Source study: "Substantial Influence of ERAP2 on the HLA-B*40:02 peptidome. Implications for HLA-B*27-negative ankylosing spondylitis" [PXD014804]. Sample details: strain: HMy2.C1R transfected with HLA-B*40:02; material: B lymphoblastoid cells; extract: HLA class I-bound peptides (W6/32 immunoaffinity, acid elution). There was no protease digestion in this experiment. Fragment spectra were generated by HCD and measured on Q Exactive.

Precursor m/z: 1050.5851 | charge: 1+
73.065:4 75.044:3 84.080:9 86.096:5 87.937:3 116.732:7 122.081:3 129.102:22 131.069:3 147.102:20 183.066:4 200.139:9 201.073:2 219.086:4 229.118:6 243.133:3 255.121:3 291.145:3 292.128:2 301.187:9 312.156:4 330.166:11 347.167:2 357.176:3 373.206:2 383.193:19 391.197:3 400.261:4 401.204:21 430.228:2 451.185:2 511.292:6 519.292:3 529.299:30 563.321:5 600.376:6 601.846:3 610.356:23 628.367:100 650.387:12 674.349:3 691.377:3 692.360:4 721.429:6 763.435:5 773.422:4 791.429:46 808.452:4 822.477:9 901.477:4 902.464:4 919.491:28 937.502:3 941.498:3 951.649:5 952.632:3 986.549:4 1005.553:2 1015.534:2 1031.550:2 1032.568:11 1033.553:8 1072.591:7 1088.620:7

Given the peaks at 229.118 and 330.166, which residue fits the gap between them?
Gap 101.048: threonine (T), residue mass 101.048.

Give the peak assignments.
650.387: y5, 721.429: y6, 822.477: y7, 229.118: b2, 330.166: b3, 401.204: b4, 529.299: b5, 628.367: b6, 791.429: b7, 919.491: b8, 383.193: b4-H2O, 511.292: b5-H2O, 610.356: b6-H2O, 773.422: b7-H2O, 901.477: b8-H2O, 902.464: b8-NH3, 373.206: a4, 600.376: a6, 763.435: a7, 1032.568: precursor-H2O, 1033.553: precursor-NH3, 200.139: AK internal, 292.128: YQ internal, 301.187: TAK internal, 391.197: VYQ internal, 430.228: ETAK internal, 519.292: KVYQ internal, 84.080: immonium K-NH3, 86.096: immonium L/I

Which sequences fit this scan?
VETAKVYQL
Posterior probability: 0.99